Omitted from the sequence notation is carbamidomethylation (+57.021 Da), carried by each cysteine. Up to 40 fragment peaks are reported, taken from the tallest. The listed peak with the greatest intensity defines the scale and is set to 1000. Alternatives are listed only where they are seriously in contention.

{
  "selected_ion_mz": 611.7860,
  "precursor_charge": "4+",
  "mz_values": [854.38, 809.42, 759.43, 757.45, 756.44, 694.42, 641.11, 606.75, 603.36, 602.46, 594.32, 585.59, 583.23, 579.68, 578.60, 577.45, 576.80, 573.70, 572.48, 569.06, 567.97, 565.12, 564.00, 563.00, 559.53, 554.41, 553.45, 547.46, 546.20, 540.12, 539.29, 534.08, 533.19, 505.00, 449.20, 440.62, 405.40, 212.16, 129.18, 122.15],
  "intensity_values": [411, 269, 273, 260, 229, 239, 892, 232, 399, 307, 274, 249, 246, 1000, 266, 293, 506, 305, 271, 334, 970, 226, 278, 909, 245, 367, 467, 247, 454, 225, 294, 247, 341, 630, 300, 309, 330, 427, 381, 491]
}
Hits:
  REHASIDAQSGAGVPNPSTSAS[Phospho]PK [0.85]
  REHASIDAQSGAGVPNPSTS[Phospho]ASPK [0.10]
The doubt is over which residue is modified.
PTMs: phosphorylation on S22 | Elemental formula: C97H159N32O40P | Precursor error: +0.8 ppm | Intensity explained: 36% | Protein: NAD-dependent protein deacetylase sirtuin-2 (SIRT2, Q8IXJ6) | Protein's organism: Homo sapiens | Neutral mass: 2443.115 Da | Residues the ladder does not order: R1-H3, A4-I6, S10-G11, A12-G13, P15-N16, S18-K24
Interpreted peaks, taking the likeliest candidate: 129.18 -> a1 or y1-H2O; 212.16 -> b3 2+; 405.40 -> b7 2+; 440.62 -> b8 2+; 505.00 -> b9 2+; 533.19 -> y10 2+; 572.48 -> y6-H3PO4; 576.80 -> b11 2+; 641.11 -> b13 2+; 694.42 -> b6; 756.44 -> y8-H3PO4; 757.45 -> y7; 809.42 -> b7; 854.38 -> y8

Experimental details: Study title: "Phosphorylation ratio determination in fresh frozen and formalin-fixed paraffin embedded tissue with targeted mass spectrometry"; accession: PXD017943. The material is from Homo sapiens. Sample conditions: material: formalin-fixed paraffin-embedded brain tissue; clinical group: normal brain. Mass spectrometer used: Orbitrap Fusion Lumos. Low-resolution MS/MS; allow 0.5 m/z on fragment masses.